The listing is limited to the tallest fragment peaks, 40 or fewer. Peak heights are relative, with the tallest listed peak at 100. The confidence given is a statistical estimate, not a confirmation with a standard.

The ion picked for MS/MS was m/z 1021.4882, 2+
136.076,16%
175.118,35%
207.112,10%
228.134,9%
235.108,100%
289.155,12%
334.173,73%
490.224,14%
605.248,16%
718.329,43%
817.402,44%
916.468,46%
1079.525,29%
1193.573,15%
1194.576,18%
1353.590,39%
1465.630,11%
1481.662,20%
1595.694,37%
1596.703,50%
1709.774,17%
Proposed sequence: YAVLNQC(cam)NYVVLDEADR
How sure: 0.99
PTMs: carbamidomethylation on C7; Elemental formula: C88H136N24O30S; Theoretical neutral mass: 2040.9575 Da; Precursor error: +2.1 ppm; Explained intensity: 94%; Backbone bonds with an ion: 13 of 16; Order taken from the database: Y1-A2, E14-D16
Fragment assignments: {"y1": 175.118, "y4": 490.224, "y5": 605.248, "y6": 718.329, "y7": 817.402, "y8": 916.468, "y9": 1079.525, "y10": 1193.573, "y11": 1353.590, "y12": 1481.662, "y13": 1595.694, "b2": 235.108, "b3": 334.173, "a2": 207.112, "int. LN": 228.134, "imm(Y)": 136.076, "y10 isotope": 1194.576, "y13 isotope": 1596.703}

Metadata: The digestion used trypsin. Instrument used: Q Exactive.